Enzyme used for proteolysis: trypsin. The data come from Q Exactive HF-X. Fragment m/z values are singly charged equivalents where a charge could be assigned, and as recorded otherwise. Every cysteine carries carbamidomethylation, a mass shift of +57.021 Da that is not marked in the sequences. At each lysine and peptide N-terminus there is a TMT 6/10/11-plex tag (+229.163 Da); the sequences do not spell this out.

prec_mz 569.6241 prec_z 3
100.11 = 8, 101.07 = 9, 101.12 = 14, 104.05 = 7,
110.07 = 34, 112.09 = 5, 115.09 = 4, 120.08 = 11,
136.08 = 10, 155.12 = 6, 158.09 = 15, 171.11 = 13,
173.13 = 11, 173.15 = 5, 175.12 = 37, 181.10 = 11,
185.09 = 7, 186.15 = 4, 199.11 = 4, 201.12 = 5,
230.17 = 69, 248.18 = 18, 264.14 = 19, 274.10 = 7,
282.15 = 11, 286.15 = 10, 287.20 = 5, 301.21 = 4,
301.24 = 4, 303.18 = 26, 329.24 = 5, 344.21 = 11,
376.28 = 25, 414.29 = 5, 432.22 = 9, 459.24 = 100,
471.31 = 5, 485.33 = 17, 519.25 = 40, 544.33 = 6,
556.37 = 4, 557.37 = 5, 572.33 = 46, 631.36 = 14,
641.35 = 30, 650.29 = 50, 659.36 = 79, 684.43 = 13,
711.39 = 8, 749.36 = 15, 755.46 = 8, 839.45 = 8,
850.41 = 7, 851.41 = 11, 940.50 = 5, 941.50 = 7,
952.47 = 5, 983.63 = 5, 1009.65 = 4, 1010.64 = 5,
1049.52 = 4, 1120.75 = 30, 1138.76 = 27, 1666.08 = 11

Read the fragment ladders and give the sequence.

From precursor m/z 569.6241 and charge 3+, the neutral mass comes to 1705.850 Da.

Beginning at water plus a proton (19.018), read the y ions from the C-terminus:
y1 175.12: +156.10 = R
y? 303.18: +128.06 = a gap that may be Q, or A + G (this step gives no order)
y? 432.22: +129.04 = E
y? 519.25: +87.03 = S
y? 650.29: +131.04 = M
y? 749.36: +99.07 = V
y? 850.41: +101.05 = T
MH+ - last y ion: 856.45 = a gap, left open

Stepping through the b ions from the N-terminus, beginning from a proton (1.007):
b1 344.21: +343.20 = N with the terminal +229.16
b2 459.24: +115.03 = D
b3 572.33: +113.09 = L/I
b4 659.36: +87.03 = S

Joining the ladders at b 659.36 and y 850.41: 198.10 = a gap that may be P + T (this step gives no order)

From these steps alone: NDLS{198.10}TVMSE{128.06}R. L stands for leucine or isoleucine, which have the same mass.

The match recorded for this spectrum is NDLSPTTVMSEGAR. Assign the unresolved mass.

Gap 198.10 -> PT (198.100)
Gap 128.06 -> GA (128.059)
The peptide's calculated mass is 1705.851 Da.

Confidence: 99%
Fragment matches: 175.12 [y1], 303.18 [y3], 432.22 [y4], 519.25 [y5], 650.29 [y6], 749.36 [y7], 850.41 [y8], 344.21 [b1], 459.24 [b2], 572.33 [b3], 659.36 [b4], 158.09 [y1-NH3], 286.15 [y3-NH3], 641.35 [b4-H2O], 839.45 [b6-H2O], 940.50 [b7-H2O], 544.33 [a3], 631.36 [a4], 171.11 [internal-PT-CO], 173.13 [internal-LS-CO], 181.10 [internal-PT-H2O], 185.09 [internal-SP], 199.11 [internal-PT], 201.12 [internal-LS], 274.10 [internal-SEG], 104.05 [imm. M], 112.09 [imm. R-NH3], 230.17 [intact tag]